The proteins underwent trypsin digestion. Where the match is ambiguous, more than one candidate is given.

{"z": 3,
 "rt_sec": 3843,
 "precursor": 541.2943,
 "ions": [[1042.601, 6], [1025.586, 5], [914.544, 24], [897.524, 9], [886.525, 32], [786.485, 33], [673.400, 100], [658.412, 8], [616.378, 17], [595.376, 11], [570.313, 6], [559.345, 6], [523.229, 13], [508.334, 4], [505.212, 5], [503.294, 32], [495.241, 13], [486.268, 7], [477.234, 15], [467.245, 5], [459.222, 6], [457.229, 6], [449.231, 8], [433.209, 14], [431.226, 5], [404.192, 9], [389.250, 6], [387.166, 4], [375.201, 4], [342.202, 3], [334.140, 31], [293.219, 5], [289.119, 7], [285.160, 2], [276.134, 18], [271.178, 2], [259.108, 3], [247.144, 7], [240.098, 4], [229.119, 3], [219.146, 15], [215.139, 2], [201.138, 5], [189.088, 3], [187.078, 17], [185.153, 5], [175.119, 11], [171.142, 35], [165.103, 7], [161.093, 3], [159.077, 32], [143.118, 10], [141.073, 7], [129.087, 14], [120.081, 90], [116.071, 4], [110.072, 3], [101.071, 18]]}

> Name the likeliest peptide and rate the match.
DAFVFQQLGINTIR
Reliability: high

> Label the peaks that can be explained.
673.400 [y6+], 120.081 [imm. F], 786.485 [y7+], 503.294 [y4+], 159.077 [a2+], 334.140 [b3+], 914.544 [y8+], 101.071 [imm. Q], 276.134 [internal FQ], 616.378 [y5+], 433.209 [b4+], 175.119 [y1+], 897.524 [y8-NH3+], 404.192 [internal FQQ], 247.144 [internal FV], 486.268 [y4-NH3+], 1042.601 [y9+], 389.250 [y3+], 375.201 [internal VFQ], 271.178 [y2-NH3+], 215.139 [internal TI]

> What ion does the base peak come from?
m/z 673.400 is y6+: the last 6 residues (GINTIR), charge 1+.